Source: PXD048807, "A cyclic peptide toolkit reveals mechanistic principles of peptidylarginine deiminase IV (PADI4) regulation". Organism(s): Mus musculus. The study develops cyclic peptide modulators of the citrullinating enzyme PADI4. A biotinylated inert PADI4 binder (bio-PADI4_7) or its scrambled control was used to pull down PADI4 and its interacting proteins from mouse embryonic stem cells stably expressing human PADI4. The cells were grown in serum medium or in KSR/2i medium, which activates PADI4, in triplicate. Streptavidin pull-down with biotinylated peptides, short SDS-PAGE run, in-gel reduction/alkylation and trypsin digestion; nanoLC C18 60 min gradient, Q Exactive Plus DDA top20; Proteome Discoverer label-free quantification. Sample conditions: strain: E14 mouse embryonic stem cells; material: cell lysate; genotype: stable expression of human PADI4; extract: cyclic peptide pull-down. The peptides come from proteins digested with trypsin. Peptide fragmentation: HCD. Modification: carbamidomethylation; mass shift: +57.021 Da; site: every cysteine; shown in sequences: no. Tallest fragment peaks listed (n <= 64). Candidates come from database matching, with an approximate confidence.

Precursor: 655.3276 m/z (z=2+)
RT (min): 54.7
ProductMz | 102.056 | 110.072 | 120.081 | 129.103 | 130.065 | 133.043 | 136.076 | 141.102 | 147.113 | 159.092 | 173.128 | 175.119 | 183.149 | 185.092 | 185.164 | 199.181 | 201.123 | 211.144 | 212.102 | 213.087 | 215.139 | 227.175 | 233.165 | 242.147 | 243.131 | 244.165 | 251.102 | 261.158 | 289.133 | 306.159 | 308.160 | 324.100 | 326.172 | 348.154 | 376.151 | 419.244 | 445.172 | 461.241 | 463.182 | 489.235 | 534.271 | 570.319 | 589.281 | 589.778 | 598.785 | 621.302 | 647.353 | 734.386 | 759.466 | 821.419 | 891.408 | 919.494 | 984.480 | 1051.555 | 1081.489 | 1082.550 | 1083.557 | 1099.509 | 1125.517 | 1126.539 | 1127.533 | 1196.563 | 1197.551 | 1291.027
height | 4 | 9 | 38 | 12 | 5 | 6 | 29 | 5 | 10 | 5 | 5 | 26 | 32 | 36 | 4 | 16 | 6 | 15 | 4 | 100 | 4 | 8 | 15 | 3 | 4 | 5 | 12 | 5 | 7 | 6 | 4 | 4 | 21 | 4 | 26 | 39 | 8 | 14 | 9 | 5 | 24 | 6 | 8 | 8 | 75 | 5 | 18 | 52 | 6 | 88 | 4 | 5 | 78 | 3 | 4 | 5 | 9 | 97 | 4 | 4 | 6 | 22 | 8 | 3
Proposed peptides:
* LPDYSSIDIMR: high, 99%
Mods: none | Precursor mass error: +1.7 ppm | Matched intensity: 78% | Bond coverage: 10 of 10 | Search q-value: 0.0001 | From protein: E3 ubiquitin-protein ligase TRIP12 (Trip12, G5E870) | Protein positions: 1998-2008 | Taxon: Mus musculus | Neutral mass: 1308.641 Da | Residues whose order the peaks leave open: none
Fragment assignments:
y1+: 175.12
y2+: 306.16
y3+: 419.24
y4+: 534.27
y5+: 647.35
y6+: 734.39
y7+: 821.42
y8+: 984.48
y9+: 1099.51
y10+: 1196.56
y10++: 598.79
b2+: 211.14
b3+: 326.17
b4+: 489.24
b8+: 891.41
y2-NH3+: 289.13
y9-H2O+: 1081.49
y10-H2O++: 589.78
b3-H2O+: 308.16
a2+: 183.15
a4+: 461.24
internal-SI-CO: 173.13
internal-PD-CO: 185.09
internal-SI: 201.12
internal-PD: 213.09
internal-YS: 251.10
internal-PDY: 376.15
internal-PDYS: 463.18
immonium Y: 136.08